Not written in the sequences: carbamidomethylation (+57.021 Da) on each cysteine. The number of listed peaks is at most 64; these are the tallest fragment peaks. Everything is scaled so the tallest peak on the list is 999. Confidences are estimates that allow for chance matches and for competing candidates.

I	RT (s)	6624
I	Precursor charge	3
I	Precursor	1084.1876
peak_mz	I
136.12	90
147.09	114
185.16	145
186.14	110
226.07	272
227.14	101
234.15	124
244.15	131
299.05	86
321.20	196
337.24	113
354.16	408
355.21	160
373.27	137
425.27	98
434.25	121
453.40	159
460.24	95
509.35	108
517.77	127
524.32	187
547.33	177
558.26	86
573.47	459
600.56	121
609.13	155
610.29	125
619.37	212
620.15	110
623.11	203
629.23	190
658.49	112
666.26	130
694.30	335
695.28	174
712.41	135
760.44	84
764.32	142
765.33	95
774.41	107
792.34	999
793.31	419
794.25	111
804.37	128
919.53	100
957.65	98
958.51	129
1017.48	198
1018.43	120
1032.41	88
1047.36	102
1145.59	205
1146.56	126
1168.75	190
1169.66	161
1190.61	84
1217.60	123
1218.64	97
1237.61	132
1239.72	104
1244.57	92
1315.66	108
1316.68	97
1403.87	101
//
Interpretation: RSS(+79.97)FAYPQQVAITTTPSS(+79.97)PNSSHVLLSSK
How sure: 0.55
Other contenders: RS(+79.97)SFAYPQQVAITTTPSS(+79.97)PNSSHVLLSSK 0.30
Too few site-determining ions to place the modification firmly.
From protein: Transcriptional regulatory protein DOT6 (DOT6, P40059); Residues: 280-308
Interpreted peaks (first sequence): b6 at 792.34 | b9²⁺ at 573.47 | b6 M+1 at 793.31 | b6-H3PO4 at 694.30 | b2-H2O at 226.07 | y12-H3PO4²⁺ at 619.37 | b9 at 1145.59 | b8 at 1017.48 | y3 at 321.20 | y11 at 1168.75 | b5 at 629.23 | b9-H3PO4²⁺ at 524.32 | y5 at 547.33 | b6-H3PO4 M+1 at 695.28 | y11 M+1 at 1169.66 | a6 at 764.32 | y12-H3PO4 at 1237.61 | b2 at 244.15 | b17²⁺ at 958.51 | y2 at 234.15 | b11-H3PO4 at 1217.60 | y4 at 434.25 | b8 M+1 at 1018.43 | y1 at 147.09 | b11²⁺ at 658.49 | b11 at 1315.66 | b8²⁺ at 509.35 | b6-H2O at 774.41 | b8-H3PO4 or y18-H3PO4²⁺ at 919.53 | y9 at 957.65 | b11-H3PO4 M+1 at 1218.64 | b11 M+1 at 1316.68 | b4-H3PO4 or b8-H3PO4²⁺ at 460.24 | b10 at 1244.57 | immonium Y at 136.12 | b4 at 558.26 | y14²⁺ at 760.44

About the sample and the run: Taxon: Saccharomyces cerevisiae. Proteins reduced/alkylated (TCEP, iodoacetamide), digested with LysC then trypsin, C18 desalted, phosphopeptides enriched with Ti(IV)-IMAC (flow-through kept for total protein); label-free LC-MS/MS on Orbitrap Fusion Lumos. Digestion of the proteins employed trypsin. Spectra from Orbitrap Fusion Lumos. Expect fragment mass errors of up to 0.5 m/z.